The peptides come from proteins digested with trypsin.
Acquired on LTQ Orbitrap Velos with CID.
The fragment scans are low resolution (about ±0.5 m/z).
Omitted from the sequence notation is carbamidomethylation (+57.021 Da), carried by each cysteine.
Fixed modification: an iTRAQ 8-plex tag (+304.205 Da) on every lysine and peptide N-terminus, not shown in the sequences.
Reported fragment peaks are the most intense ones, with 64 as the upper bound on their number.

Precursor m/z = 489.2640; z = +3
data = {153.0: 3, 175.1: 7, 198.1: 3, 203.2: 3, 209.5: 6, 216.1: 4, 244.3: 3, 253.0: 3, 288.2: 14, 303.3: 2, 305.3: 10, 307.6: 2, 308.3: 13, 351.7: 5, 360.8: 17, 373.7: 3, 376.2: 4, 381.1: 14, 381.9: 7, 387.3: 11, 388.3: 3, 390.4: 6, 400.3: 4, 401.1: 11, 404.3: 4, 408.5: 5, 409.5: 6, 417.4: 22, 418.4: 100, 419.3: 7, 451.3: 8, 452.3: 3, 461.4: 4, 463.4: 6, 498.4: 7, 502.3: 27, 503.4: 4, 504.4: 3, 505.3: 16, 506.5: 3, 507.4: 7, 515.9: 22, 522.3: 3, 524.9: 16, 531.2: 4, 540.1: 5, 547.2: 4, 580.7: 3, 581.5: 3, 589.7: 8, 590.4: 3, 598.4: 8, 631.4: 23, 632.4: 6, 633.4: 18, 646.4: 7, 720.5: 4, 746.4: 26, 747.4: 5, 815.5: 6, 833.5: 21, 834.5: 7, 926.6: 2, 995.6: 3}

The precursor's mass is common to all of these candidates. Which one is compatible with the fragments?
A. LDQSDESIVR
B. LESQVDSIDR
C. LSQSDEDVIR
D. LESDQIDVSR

Answer: C

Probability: 99%
Labelled peaks: y1 at 175.1; y2 at 288.2; b4 2+ at 360.8; y6 2+ at 373.7; y3 at 387.3; y3 iso1 at 388.3; a1 at 390.4; y7 2+ at 417.4; b1 or b5 2+ at 418.4; y4 at 502.3; y4 iso1 at 503.4; b2 at 505.3; y9-H2O 2+ at 515.9; y9 2+ at 524.9; b8 2+ at 589.7; y5 at 631.4; y5 iso1 at 632.4; b3 at 633.4; b9 2+ at 646.4; b4 at 720.5; y6 at 746.4; y6 iso1 at 747.4; y7 at 833.5; y7 iso1 at 834.5